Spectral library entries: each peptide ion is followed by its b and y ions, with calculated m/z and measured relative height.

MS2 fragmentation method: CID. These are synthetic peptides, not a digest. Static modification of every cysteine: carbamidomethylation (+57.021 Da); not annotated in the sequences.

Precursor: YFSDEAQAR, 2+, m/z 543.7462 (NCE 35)
175.12 ... 1 "y1"
223.13 ... 1 "y4(2+)"
246.16 ... 4 "y2"
287.65 ... 1 "y5(2+)"
311.14 ... 28 "b2"
345.16 ... 1 "y6(2+)"
374.21 ... 5 "y3"
388.68 ... 1 "y7(2+)"
398.17 ... 6 "b3"
445.25 ... 11 "y4"
462.21 ... 3 "y8(2+)"
513.20 ... 6 "b4"
574.29 ... 7 "y5"
642.24 ... 4 "b5"
689.32 ... 9 "y6"
713.28 ... 3 "b6"
776.35 ... 100 "y7"
841.34 ... 3 "b7"
912.37 ... 2 "b8"
923.42 ... 3 "y8"

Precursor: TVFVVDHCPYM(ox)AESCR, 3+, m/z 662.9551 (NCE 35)
201.12 ... 3 "b2"
276.12 ... 1 "y4(2+)"
335.15 ... 1 "y2"
348.19 ... 3 "b3"
385.15 ... 2 "y6(2+)"
422.18 ... 4 "y3"
447.26 ... 4 "b4"
515.21 ... 2 "y8(2+)"
528.25 ... 2 "b9(2+)"
546.33 ... 2 "b5"
551.22 ... 4 "y4"
609.78 ... 4 "b10(2+)"
622.26 ... 11 "y5"
683.30 ... 8 "b11(2+)"
718.82 ... 2 "b12(2+)"
721.27 ... 8 "y11(2+)"
769.30 ... 7 "y6"
770.80 ... 20 "y12(2+)"
783.34 ... 4 "b13(2+)"
798.41 ... 1 "b7"
820.34 ... 13 "y13(2+)"
826.86 ... 1 "b14(2+)"
893.87 ... 100 "y14(2+)"
906.87 ... 1 "b15(2+)"
932.36 ... 1 "y7"
943.41 ... 1 "y15(2+)"
958.45 ... 1 "b8"
1029.41 ... 1 "y8"
1055.50 ... 1 "b9"
1189.44 ... 1 "y9"
1218.56 ... 1 "b10"
1326.50 ... 1 "y10"
1365.60 ... 1 "b11"
1441.53 ... 1 "y11"

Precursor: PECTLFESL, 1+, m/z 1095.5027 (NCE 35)
348.18 ... 1 "y3"
387.13 ... 33 "b3"
488.18 ... 10 "b4"
495.24 ... 2 "y4"
601.27 ... 39 "b5"
608.33 ... 1 "y5"
709.38 ... 4 "y6"
748.33 ... 66 "b6"
869.41 ... 7 "y7"
877.38 ... 100 "b7"
964.41 ... 71 "b8"
998.45 ... 1 "y8"

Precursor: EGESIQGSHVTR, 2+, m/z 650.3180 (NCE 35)
187.07 ... 1 "b2"
276.17 ... 13 "y2"
316.11 ... 3 "b3"
375.24 ... 12 "y3"
392.71 ... 4 "y7(2+)"
403.15 ... 2 "b4"
449.25 ... 5 "y8(2+)"
463.20 ... 1 "b9(2+)"
492.76 ... 27 "y9(2+)"
512.29 ... 21 "y4"
516.23 ... 4 "b5"
557.29 ... 9 "y10(2+)"
563.26 ... 1 "b11(2+)"
585.80 ... 20 "y11(2+)"
599.33 ... 15 "y5"
644.29 ... 1 "b6"
656.35 ... 61 "y6"
701.31 ... 1 "b7"
784.41 ... 100 "y7"
788.34 ... 2 "b8"
897.49 ... 17 "y8"
925.40 ... 7 "b9"
984.52 ... 12 "y9"
1024.47 ... 12 "b10"
1113.56 ... 1 "y10"
1125.52 ... 5 "b11"
1170.59 ... 1 "y11"